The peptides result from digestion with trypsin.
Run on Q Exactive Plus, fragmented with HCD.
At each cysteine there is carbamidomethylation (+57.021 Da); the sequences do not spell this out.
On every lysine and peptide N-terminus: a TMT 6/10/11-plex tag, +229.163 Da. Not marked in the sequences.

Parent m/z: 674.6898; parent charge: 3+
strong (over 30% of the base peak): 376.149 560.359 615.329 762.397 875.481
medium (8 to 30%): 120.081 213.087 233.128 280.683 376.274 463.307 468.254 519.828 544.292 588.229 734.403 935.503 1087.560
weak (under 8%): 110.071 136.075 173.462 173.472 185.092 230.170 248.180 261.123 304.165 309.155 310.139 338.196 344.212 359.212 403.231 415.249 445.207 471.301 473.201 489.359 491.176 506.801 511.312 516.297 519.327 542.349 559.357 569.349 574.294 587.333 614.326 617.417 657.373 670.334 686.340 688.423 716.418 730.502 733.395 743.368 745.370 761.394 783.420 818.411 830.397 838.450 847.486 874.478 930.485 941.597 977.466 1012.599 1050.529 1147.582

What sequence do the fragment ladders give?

Precursor m/z = 674.6898, charge = 3+, neutral mass = 2021.048 Da.

We read the y series from the C-terminus, starting from water plus a proton (19.018):
y1 376.274: +357.256 = K(+229.16)
y2 463.307: +87.033 = S
y3 560.359: +97.052 = P
y5 838.450: +278.091 = perhaps D + Y, or F + M, or M + M(+15.99) (order unknown)
y6 935.503: +97.053 = P
y7 1050.529: +115.026 = D
y8 1147.582: +97.053 = P
The whole peptide (MH+) lies 874.47 above the last y ion, matching a gap of unknown composition

Start at 1.007 (a proton) and follow the b series from the N-terminus:
b1 344.212: +343.205 = N with the terminal +229.16
b2 415.249: +71.037 = A
b3 544.292: +129.043 = E
b4 615.329: +71.037 = A
b5 762.397: +147.068 = F
b6 875.481: +113.084 = L/I
b8 1087.560: +212.079 = perhaps D + P (order unknown)

These steps get as far as NAEAFLPDP[278.091]PSK, leaving the gaps open. Each L may be isoleucine.

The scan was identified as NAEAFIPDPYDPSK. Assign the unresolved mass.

278.091 = YD (calculated 278.090)
The peptide's calculated mass is 2021.051 Da.

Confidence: very high
Ions assigned: 376.274 (y1); 463.307 (y2); 560.359 (y3); 280.683 (y3++); 338.196 (y4++); 838.450 (y5); 935.503 (y6); 468.254 (y6++); 1050.529 (y7); 1147.582 (y8); 574.294 (y8++); 344.212 (b1); 415.249 (b2); 544.292 (b3); 615.329 (b4); 762.397 (b5); 875.481 (b6); 1087.560 (b8); 542.349 (y3-H2O); 657.373 (y4-H2O); 745.370 (b5-NH3); 516.297 (a3); 587.333 (a4); 734.403 (a5); 847.486 (a6); 185.092 (PS internal); 213.087 (PD internal); 233.128 (PY-CO internal); 261.123 (PY internal); 310.139 (PDP internal); 376.149 (DPY internal); 473.201 (PDPY internal); 491.176 (DPYD internal); 588.229 (PDPYD internal); 120.081 (F immonium); 136.075 (Y immonium); 230.170 (whole tag)